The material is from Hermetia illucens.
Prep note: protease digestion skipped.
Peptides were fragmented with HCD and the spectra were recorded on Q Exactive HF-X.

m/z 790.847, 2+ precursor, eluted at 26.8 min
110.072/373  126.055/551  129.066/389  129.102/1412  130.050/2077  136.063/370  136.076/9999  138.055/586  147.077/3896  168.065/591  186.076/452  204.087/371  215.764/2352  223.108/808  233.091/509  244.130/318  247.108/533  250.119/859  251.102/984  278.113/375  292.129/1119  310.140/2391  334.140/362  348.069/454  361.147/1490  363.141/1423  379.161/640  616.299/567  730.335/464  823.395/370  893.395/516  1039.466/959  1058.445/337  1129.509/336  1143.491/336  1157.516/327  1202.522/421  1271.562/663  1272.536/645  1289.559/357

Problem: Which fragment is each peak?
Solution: y1 147.077; y2 310.140; y7 823.395; y9 1039.466; y10 1202.522; y11 1289.559; b2 129.066; b3 292.129; b4 379.161; b10 1058.445; b11 1157.516; b12 1271.562; y1-17 130.050; y11-17 1272.536; b4-18 361.147; internal YS-28 223.108; internal YS-18 233.091; internal DK 244.130; internal NY-28 250.119; internal YS 251.102; internal NY 278.113; Y immonium 136.076

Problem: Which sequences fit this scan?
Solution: GAYSYTDKDGVNYQ
P(correct): 0.99
Runners-up: none

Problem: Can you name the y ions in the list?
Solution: y1, y2, y7, y9, y10 and y11.

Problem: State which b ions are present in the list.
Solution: b2, b3, b4, b10, b11 and b12.

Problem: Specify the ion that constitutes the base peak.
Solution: Peak at m/z 136.076, assigned Y immonium: the immonium ion of tyrosine.

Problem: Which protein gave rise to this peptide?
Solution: Uncharacterized protein (HERILL_LOCUS6160, A0A7R8UMF6), residues 72 to 85.